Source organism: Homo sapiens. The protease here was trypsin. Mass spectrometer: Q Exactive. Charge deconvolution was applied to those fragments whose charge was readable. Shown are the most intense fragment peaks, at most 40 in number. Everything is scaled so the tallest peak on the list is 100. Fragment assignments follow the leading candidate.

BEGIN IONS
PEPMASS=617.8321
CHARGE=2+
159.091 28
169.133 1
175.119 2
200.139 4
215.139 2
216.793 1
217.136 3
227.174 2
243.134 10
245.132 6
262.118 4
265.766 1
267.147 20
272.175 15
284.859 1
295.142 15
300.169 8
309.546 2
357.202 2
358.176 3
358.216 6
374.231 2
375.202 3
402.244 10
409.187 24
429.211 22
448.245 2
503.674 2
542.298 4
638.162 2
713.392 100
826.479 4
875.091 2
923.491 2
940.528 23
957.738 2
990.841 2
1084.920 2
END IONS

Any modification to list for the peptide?
No.

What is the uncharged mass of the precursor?
Using (m/z − 1.00728) × 2, the mass is 1233.650 Da.

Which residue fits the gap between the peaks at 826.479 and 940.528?
Gap of 114.049 observed, consistent with residue mass 114.043 for asparagine (N).

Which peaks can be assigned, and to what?
175.119 y1
402.244 y3
713.392 y6
357.202 y6(2+)
826.479 y7
940.528 y8
295.142 b2
409.187 b3
923.491 y8-NH3
267.147 a2
262.118 int FN
375.202 int FNI

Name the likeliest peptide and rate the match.
FFNIPVDNLR
Certainty: very strong

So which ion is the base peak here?
m/z 713.392 is assigned as y6, that is, the last 6 residues (PVDNLR), charge 1+.

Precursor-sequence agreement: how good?
Referenced to the computed m/z of 617.8326, the error is -0.8 ppm.